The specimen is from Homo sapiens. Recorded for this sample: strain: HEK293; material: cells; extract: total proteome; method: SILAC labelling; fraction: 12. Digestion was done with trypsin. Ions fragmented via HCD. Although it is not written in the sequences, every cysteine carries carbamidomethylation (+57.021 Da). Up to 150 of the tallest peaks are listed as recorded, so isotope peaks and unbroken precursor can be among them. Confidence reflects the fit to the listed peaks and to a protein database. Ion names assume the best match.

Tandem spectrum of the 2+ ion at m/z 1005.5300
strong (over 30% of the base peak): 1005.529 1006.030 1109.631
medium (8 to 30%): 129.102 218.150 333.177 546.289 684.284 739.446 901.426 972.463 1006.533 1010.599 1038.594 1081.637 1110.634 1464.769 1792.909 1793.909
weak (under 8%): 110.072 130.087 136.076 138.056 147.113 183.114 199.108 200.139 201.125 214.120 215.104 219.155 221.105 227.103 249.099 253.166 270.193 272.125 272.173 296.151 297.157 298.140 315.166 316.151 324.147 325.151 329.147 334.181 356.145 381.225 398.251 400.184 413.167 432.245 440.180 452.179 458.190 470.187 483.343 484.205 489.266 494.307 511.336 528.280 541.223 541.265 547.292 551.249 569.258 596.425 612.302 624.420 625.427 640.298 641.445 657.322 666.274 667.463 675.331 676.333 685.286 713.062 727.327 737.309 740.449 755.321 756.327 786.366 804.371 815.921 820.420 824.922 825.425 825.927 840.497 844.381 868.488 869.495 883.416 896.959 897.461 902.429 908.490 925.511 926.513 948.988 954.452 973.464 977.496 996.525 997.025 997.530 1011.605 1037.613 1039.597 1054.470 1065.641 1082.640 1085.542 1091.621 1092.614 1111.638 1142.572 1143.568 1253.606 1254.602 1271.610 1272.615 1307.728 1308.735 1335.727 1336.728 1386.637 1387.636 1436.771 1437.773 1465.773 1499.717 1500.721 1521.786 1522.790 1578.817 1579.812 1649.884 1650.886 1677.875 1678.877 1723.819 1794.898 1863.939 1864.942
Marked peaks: y1-H2O at 129.102 | y1-NH3 at 130.087 | y1 at 147.113 | int PE-CO at 199.108 | y2-H2O at 200.139 | y2-NH3 at 201.125 | int GGV at 214.120 | int VD at 215.104 | y2 at 218.150 | y2 M+1 at 219.155 | int PE at 227.103 | b2-NH3 at 253.166 | b2 at 270.193 | int GVD at 272.125 | int APE at 298.140 | y3-H2O at 315.166 | y3-NH3 at 316.151 | int GGVD at 329.147 | y3 at 333.177 | y3 M+1 at 334.181 | int PEE at 356.145 | b3-NH3 at 381.225 | b3 at 398.251 | int PEEG at 413.167 | y4 at 432.245 | int PEEGG at 470.187 | a4 at 483.343 | y5 at 489.266 | b4-NH3 at 494.307 | b4 at 511.336 | y6-H2O at 528.280 | y6 at 546.289 | y6 M+1 at 547.292 | int PEEGGV at 569.258 | a5 at 596.425 | b5 at 624.420 | b5 M+1 at 625.427 | y7-H2O at 657.322 | y7 at 675.331 | y7 M+1 at 676.333 | b6 at 739.446 | b6 M+1 at 740.449 | y8-H2O at 786.366 | y8 at 804.371 | a7 at 840.497 | b7 at 868.488 | b7 M+1 at 869.495 | y9-H2O at 883.416 | b17²⁺ at 896.959 | b17²⁺ M+1 at 897.461 | y9 at 901.426 | y9 M+1 at 902.429 | b8-NH3 at 908.490 | b8 at 925.511 | b8 M+1 at 926.513 | y18²⁺ at 948.988 | y10-H2O at 954.452 | y10 at 972.463 | y10 M+1 at 973.464 | p-H2O²⁺ at 996.525 | p-H2O²⁺ M+1 at 997.025 | p-H2O²⁺ M+2 at 997.530 | p²⁺ at 1005.529 | p²⁺ M+1 at 1006.030 | p²⁺ M+2 at 1006.533 | a9 at 1010.599 | a9 M+1 at 1011.605 | b9 at 1038.594 | b9 M+1 at 1039.597 | a10 at 1081.637 | a10 M+1 at 1082.640 | y11 at 1085.542 | b10-H2O at 1091.621 | b10 at 1109.631 | b10 M+1 at 1110.634 | b10 M+2 at 1111.638 | y12 at 1142.572 | y12 M+1 at 1143.568 | y13-H2O at 1253.606 | y13-H2O M+1 at 1254.602 | y13 at 1271.610 | y13 M+1 at 1272.615 | a12 at 1307.728 | a12 M+1 at 1308.735 | b12 at 1335.727 | b12 M+1 at 1336.728 | y14 at 1386.637 | y14 M+1 at 1387.636 | a13 at 1436.771 | a13 M+1 at 1437.773 | b13 at 1464.769 | b13 M+1 at 1465.773 | y15 at 1499.717 | y15 M+1 at 1500.721 | b14 at 1521.786 | b14 M+1 at 1522.790 | b15 at 1578.817 | b15 M+1 at 1579.812 | a16 at 1649.884 | a16 M+1 at 1650.886 | b16 at 1677.875 | b16 M+1 at 1678.877 | b17 at 1792.909 | b17 M+1 at 1793.909 | b17 M+2 at 1794.898 | b18 at 1863.939 | b18 M+1 at 1864.942
Leading candidate: IRQLIDEGIAPEEGGVDAK (confident)
Modifications: none | Error: +1.2 ppm | Explained intensity: 92% | Protein: Zinc finger C3HC-type protein 1 (ZC3HC1, Q86WB0) | Location: 32-50 | Species: Homo sapiens | Neutral mass: 2009.045 Da